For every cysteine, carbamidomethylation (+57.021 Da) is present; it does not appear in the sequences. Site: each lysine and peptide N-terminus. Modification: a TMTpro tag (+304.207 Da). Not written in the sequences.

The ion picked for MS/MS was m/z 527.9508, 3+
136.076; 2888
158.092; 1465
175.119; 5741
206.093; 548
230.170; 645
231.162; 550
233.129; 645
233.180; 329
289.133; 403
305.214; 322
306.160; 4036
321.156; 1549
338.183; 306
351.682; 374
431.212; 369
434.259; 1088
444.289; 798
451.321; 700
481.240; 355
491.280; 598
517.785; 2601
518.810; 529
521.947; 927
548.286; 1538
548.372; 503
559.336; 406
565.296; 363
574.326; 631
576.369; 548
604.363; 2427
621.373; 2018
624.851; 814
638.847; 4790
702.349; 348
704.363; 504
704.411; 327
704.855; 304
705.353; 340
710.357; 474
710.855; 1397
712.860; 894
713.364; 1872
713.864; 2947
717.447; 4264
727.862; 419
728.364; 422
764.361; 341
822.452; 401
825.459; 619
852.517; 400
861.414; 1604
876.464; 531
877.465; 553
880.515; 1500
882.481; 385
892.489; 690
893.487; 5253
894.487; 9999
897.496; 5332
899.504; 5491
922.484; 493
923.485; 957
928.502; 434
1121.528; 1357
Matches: {"RPYPTDLEMR": "99%"}
Theoretical neutral mass: 1580.8306 Da; Explained intensity: 33%; Backbone bonds with an ion: 7 of 9; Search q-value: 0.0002; Protein: Mediator of RNA polymerase II transcription subunit 4 (Med4, Q9CQA5); Location: 174-183; Protein's organism: Mus musculus; Observed mass: 1580.831 Da
Matched peaks: 175.119 y1, 638.847 b8 2+, 306.160 y2, 136.076 Y immonium, 517.785 b6 2+, 861.414 y7, 548.286 y4, 158.092 y1-NH3, 1121.528 y9, 521.947 precursor-H2O 3+, 574.326 b7 2+, 231.162 b1 2+, 704.363 b9 2+, 289.133 y2-NH3, 431.212 y7 2+, 764.361 y6, 704.411 b3-NH3, 305.214 whole tag

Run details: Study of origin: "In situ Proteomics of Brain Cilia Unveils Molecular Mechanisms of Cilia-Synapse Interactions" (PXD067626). Material from Mus musculus was analysed. Proteins were proteolysed with trypsin. Ion dissociation was performed by HCD.